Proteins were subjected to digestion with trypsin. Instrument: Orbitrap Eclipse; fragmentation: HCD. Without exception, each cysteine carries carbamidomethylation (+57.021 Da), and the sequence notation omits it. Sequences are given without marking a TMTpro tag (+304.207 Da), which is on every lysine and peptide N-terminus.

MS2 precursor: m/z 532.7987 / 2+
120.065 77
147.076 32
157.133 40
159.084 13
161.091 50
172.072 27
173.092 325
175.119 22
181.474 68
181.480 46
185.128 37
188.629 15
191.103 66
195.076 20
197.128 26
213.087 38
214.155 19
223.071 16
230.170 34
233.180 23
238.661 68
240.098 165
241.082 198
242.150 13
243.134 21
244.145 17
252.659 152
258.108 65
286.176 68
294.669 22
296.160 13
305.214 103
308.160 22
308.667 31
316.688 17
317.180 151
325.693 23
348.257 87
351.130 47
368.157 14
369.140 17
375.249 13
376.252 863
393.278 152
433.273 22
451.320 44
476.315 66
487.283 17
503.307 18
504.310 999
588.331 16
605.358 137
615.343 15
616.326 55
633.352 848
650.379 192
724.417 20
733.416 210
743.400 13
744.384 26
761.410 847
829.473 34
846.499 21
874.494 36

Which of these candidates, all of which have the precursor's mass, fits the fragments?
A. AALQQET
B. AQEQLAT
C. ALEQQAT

Answer: B, AQEQLAT. The number of matched b and y ions is 2 for A, 7 for B and 4 for C.

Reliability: firm, 99%
Peaks accounted for: 120.065 y(1); 191.103 y(2); 376.252 b(1); 504.310 b(2); 633.352 b(3); 761.410 b(4); 874.494 b(5); 173.092 y(2)-18; 286.176 y(3)-18; 487.283 b(2)-17; 615.343 b(3)-18; 616.326 b(3)-17; 743.400 b(4)-18; 744.384 b(4)-17; 348.257 a(1); 476.315 a(2); 605.358 a(3); 733.416 a(4); 846.499 a(5); 157.133 internal LA-28; 185.128 internal LA; 214.155 internal QL-28; 240.098 internal QE-18; 242.150 internal QL; 258.108 internal QE; 305.214 intact tag